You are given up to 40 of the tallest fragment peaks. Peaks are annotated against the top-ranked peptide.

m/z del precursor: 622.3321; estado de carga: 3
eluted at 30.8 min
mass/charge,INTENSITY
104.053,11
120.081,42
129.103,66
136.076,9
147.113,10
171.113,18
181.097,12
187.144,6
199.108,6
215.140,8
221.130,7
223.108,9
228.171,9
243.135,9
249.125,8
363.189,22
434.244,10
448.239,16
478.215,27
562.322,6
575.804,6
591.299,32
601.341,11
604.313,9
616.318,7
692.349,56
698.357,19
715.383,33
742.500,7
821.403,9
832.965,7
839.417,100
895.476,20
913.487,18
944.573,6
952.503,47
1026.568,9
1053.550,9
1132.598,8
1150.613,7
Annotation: 147.113 -> y1, 363.189 -> y3, 478.215 -> y4, 591.299 -> y5, 692.349 -> y6, 839.417 -> y7, 952.503 -> y8, 1053.550 -> y9, 1150.613 -> y10, 575.804 -> y10^2, 228.171 -> b2, 601.341 -> b5, 715.383 -> b6, 913.487 -> b8, 1026.568 -> b9, 129.103 -> y1-18, 821.403 -> y7-18, 1132.598 -> y10-18, 895.476 -> b8-18, 448.239 -> b8-18^2, 171.113 -> int. PT-28, 181.097 -> int. PT-18, 187.144 -> int. TI-28, 199.108 -> int. PT, 215.140 -> int. TI, 221.130 -> int. FT-28, 243.135 -> int. EL, 249.125 -> int. FT, 104.053 -> imm M, 120.081 -> imm F
Proposed peptide: VKELMNPTIFTIDSEK
Assignment confidence: 0.99
Modified residues: none | Elemental formula: C83H137N19O27S | Mass error: +5.0 ppm | Share of listed intensity explained: 88% | Bond coverage: 11 of 15 | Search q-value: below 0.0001

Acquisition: Species in the dataset: Nitratidesulfovibrio vulgaris str. Hildenborough and Methanococcus maripaludis S2. The study examines how membrane proteins change when the methanogenic archaeon Methanococcus maripaludis grows in syntrophic coculture with the bacterium Desulfovibrio vulgaris. Monocultures of each partner and cocultures were grown anaerobically in CCMA medium to stationary phase, in 5 biological replicates each, and analysed by label-free proteomics. Conditions of this sample: treatment: monoculture; material: whole cells; medium: CCMA medium, anaerobic, 37 °C; time: stationary phase. The peptides come from proteins digested with trypsin. Acquired on Orbitrap Exploris 480 with HCD.